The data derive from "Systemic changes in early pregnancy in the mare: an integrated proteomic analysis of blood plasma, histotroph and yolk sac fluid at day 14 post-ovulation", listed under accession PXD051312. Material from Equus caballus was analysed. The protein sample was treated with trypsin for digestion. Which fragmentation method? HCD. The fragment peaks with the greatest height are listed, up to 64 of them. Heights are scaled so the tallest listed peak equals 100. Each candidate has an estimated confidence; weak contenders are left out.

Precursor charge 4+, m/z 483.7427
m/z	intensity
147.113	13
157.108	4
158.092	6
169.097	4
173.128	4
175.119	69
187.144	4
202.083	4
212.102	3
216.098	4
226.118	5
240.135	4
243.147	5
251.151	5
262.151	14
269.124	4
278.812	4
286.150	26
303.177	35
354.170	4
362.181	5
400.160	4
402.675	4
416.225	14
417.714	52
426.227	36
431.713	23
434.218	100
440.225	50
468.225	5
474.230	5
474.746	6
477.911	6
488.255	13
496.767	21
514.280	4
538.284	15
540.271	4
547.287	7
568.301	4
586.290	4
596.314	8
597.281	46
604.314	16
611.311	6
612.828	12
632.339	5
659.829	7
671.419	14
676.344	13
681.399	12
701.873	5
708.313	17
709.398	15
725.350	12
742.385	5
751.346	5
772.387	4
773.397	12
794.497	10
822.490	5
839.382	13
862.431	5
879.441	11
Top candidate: KEERQAHLTNQYMQR, near certain, 99%
Calculated monoisotopic mass: 1930.9432 Da
Matched intensity: 57%
Bond coverage: 9 of 14
Precursor neutral mass: 1930.942 Da
Residues the ladder does not order: K1-A6
Fragment ions: 434.218 = y3 | 175.119 = y1 | 440.225 = b7 2+ | 597.281 = y4 | 303.177 = y2 | 286.150 = y2-NH3 | 431.713 = b7-NH3 2+ | 496.767 = b8 2+ | 708.313 = y5-NH3 | 604.314 = b10 2+ | 538.284 = b9-H2O 2+ | 488.255 = b8-NH3 2+ | 839.382 = y6 | 879.441 = b7 | 547.287 = b9 2+ | 659.829 = b11-NH3 2+ | 158.092 = y1-NH3 | 742.385 = b6 | 251.151 = int. HL | 157.108 = y1-H2O | 216.098 = int. TN | 240.135 = b2-H2O